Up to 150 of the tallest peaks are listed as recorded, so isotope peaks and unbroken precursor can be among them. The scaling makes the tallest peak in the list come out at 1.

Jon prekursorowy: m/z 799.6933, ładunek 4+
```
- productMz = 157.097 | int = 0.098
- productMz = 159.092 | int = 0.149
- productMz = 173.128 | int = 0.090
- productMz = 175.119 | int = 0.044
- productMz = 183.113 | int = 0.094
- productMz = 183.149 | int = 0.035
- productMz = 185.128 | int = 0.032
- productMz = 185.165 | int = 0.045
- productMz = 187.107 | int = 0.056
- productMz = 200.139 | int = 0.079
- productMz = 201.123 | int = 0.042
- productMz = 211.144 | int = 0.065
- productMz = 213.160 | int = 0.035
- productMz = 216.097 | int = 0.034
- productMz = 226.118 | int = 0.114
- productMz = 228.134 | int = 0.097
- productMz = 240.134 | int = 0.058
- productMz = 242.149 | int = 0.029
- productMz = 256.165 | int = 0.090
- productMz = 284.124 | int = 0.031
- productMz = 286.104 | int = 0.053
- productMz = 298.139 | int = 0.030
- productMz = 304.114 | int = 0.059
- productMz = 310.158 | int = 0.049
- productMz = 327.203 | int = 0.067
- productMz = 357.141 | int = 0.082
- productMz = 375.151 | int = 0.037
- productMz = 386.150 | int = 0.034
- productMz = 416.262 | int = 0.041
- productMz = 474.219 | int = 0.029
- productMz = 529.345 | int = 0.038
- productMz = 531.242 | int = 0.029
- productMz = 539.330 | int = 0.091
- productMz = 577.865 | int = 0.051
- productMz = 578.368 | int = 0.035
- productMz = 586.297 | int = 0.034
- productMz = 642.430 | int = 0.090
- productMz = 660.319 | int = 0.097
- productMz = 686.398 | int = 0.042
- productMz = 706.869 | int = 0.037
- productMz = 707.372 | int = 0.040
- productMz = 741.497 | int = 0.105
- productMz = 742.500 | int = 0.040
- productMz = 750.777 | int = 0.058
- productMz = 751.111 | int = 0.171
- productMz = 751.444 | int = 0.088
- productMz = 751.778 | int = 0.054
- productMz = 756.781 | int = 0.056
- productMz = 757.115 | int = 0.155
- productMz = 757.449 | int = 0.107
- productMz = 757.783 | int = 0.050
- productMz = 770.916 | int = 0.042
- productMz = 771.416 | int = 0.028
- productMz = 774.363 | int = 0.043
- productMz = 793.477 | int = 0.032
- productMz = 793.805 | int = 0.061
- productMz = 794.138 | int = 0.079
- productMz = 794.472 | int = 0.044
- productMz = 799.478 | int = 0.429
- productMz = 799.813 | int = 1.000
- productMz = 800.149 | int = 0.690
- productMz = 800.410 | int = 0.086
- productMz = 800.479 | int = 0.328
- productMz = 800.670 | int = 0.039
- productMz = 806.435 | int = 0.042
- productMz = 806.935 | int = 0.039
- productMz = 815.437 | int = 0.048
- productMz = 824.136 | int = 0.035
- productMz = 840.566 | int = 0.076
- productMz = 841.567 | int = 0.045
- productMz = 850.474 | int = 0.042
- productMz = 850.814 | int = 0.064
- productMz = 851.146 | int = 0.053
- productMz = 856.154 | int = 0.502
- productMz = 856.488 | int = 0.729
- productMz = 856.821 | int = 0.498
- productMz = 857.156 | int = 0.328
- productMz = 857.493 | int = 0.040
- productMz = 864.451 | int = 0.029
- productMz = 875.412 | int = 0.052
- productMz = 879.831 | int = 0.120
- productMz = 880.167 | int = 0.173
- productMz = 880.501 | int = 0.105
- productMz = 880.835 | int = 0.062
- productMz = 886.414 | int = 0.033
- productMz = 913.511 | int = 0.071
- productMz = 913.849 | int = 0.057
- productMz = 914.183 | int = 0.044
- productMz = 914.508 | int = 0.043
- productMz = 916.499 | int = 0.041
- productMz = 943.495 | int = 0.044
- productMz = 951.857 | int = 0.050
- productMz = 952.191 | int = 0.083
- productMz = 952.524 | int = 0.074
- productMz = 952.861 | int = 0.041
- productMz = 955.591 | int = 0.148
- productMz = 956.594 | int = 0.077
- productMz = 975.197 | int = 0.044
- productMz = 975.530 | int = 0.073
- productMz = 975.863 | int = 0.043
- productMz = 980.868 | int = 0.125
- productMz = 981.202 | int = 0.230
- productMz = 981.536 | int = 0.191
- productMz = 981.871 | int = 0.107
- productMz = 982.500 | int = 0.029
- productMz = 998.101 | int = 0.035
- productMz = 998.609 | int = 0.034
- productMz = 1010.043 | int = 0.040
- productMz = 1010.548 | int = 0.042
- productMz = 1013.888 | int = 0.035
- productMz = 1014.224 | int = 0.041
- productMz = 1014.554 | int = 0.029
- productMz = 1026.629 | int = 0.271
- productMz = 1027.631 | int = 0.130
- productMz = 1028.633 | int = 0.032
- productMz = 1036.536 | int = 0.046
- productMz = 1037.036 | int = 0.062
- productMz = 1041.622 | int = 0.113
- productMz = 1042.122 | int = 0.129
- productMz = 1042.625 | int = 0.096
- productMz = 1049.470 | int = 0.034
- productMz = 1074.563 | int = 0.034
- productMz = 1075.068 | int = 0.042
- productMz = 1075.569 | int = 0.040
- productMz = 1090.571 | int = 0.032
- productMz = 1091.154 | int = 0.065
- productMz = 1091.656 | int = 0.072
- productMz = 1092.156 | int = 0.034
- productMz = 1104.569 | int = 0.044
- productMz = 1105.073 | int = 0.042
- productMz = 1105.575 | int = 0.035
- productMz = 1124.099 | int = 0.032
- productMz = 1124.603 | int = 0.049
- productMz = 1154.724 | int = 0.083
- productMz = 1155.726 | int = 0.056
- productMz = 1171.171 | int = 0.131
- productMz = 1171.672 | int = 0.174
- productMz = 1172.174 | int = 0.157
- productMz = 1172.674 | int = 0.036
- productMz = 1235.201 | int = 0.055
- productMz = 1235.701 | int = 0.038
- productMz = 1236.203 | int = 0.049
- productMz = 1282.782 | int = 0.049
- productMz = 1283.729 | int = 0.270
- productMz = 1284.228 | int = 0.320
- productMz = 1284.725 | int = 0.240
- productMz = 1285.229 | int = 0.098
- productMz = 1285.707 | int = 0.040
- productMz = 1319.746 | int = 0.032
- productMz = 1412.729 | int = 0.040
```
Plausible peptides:
#1 GVVSDTAPQC[Carbamidomethyl]VSSARTLALQKADVVLLLGAR	secure, 99%
Mods: carbamidomethylation on C10
Formula: C137H239N41O44S
Monoisotopic mass: 3194.7445 Da
Mass error: -0.1 ppm
Bonds covered: 21 of 30
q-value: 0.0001
Source protein: 2-hydroxyacyl-CoA lyase (Hacl, Q7K3B7)
Location: 242-272
Organism: Drosophila melanogaster
Observed mass: 3194.744 Da
Stretches of unproven order: G1-V2, S13-L19, L28-A30
Peak assignments: y24(3+) isotope 856.488; y24(3+) 856.154; y24(3+) 2nd isotope 856.821; y24(3+) 3rd isotope 857.156; y24(2+) isotope 1284.228; y10 1026.629; y24(2+) 1283.729; y24(2+) 2nd isotope 1284.725; y28(3+) isotope 981.202; y28(3+) 2nd isotope 981.536; y22(2+) isotope 1171.672; y25(3+) isotope 880.167; y22(2+) 2nd isotope 1172.174; y9 955.591; y22(2+) 1171.171; y10 isotope 1027.631; y20(2+) isotope 1042.122; y28(3+) 980.868; y25(3+) 879.831; internal PQ 226.118; y20(2+) 1041.622; y28(3+) 3rd isotope 981.871; y7 741.497; y25(3+) 2nd isotope 880.501; y24(2+) 3rd isotope 1285.229; b2 157.097; y20(2+) 2nd isotope 1042.625; b3 256.165; y6 642.430; y27(3+) isotope 952.191; y11 1154.724; internal KA 200.139; y9 isotope 956.594; y8 840.566; y27(3+) 2nd isotope 952.524; y21(2+) isotope 1091.656; y26(3+) 913.511; y21(2+) 1091.154; y25(3+) 3rd isotope 880.835; internal SDT 304.114; y26(3+) isotope 913.849; internal VS 187.107; y11 isotope 1155.726; y23(2+) 1235.201; internal SDT-H2O 286.104; y11(2+) 577.865; y27(3+) 951.857; y23(2+) 2nd isotope 1236.203; y12 1282.782; internal VL-CO 185.165; y8 isotope 841.567; y1 175.119; y26(3+) 2nd isotope 914.183; y29(3+) isotope 1014.224; y4 416.262; y27(3+) 3rd isotope 952.861; y7 isotope 742.500; y23(2+) isotope 1235.701; y5 529.345; internal SDTA 375.151; y22(2+) 3rd isotope 1172.674; y11(2+) isotope 578.368; y29(3+) 1013.888; internal VL 213.160; y19(2+) 998.101; internal PQC[Carbamidomethyl] 386.150; y21(2+) 2nd isotope 1092.156; y19(2+) isotope 998.609; internal LA 185.128; y10 2nd isotope 1028.633; internal LQ 242.149; y29(3+) 2nd isotope 1014.554

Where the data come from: The sample originates from Drosophila melanogaster. For digestion, trypsin was used. Peptides were fragmented with HCD and the spectra were recorded on Orbitrap Eclipse.